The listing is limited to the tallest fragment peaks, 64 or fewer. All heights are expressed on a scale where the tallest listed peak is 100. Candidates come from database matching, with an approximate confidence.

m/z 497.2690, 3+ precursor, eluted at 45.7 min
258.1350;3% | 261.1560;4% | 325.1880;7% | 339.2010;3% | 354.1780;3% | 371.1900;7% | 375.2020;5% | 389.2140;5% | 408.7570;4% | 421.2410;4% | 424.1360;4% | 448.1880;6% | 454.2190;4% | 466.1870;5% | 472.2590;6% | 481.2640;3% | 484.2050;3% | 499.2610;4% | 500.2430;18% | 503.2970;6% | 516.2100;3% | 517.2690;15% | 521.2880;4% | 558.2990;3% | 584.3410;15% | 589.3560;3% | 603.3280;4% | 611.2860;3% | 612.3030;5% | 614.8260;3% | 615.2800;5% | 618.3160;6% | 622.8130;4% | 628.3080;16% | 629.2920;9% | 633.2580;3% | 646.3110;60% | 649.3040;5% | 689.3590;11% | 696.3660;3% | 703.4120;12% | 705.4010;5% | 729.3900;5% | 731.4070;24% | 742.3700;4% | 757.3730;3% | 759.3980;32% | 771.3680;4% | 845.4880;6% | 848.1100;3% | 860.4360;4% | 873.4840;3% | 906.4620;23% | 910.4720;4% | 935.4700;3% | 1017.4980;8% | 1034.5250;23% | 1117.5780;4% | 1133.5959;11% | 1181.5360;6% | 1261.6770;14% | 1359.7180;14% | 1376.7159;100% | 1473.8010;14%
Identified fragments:
y2+	261.1560
y3+	389.2140
y4+	517.2690
y5+	646.3110
y6+	759.3980
y7+	906.4620
y8+	1034.5250
y9+	1133.5959
y10+	1261.6770
y11+	1376.7159
b5+	584.3410
b6+	731.4070
y4-H2O+	499.2610
y4-NH3+	500.2430
y5-H2O+	628.3080
y5-NH3+	629.2920
y6-NH3+	742.3700
y8-NH3+	1017.4980
y9-H2O++	558.2990
b3-H2O+	339.2010
a6+	703.4120
internal LEQ	371.1900
internal VQF	375.2020
internal KVQF	503.2970
Peptide: IDKVQFLEQQNK
Reliability: 0.99
Mods: none
Elemental formula: C66H108N18O21
Calculated mass: 1488.7936 Da
Intensity explained: 68%
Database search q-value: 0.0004
Neutral mass: 1488.785 Da
Specificity: one end was not made by the enzyme
Order not shown by the fragments: N11-K12

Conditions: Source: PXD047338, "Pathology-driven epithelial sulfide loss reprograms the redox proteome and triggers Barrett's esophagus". Species sampled: Homo sapiens. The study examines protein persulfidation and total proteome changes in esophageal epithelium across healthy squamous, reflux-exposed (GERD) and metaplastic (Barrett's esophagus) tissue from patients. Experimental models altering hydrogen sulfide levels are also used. Conditions of this sample: material: esophageal biopsy. Peptides were generated by digestion with trypsin. The spectra were recorded on timsTOF Pro 2.